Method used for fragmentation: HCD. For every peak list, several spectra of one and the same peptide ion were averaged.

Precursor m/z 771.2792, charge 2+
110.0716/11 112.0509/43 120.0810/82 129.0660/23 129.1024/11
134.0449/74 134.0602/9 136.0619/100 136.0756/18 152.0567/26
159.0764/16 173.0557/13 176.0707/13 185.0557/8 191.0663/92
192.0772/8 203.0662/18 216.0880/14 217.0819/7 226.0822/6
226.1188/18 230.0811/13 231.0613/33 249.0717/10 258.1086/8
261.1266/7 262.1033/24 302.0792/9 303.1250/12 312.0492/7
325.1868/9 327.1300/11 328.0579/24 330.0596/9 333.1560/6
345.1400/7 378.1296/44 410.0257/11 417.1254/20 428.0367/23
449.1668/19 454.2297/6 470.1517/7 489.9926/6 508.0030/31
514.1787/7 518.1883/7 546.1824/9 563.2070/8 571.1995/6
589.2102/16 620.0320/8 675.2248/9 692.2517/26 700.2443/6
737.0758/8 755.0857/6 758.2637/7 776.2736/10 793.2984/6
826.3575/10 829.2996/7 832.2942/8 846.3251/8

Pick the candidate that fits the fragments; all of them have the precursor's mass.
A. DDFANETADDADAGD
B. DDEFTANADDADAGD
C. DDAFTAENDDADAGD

Candidate A: DDFANETADDADAGD.

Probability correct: 99%
Peak annotations:
mz,ion
191.0663,y2
120.0810,Imm-F
134.0449,y1
378.1296,b3
231.0613,b2
692.2517,b6
262.1033,y3
129.0660,internal AG
417.1254,internal DDAD
449.1668,b4
203.0662,a2
173.0557,y2-H2O
327.1300,internal NET-H2O
776.2736,b7-NH3
675.2248,b6-NH3
546.1824,b5-NH3
563.2070,b5
832.2942,y9-H2O
846.3251,b8-H2O
258.1086,internal ADA
345.1400,internal NET
333.1560,internal FAN
793.2984,b7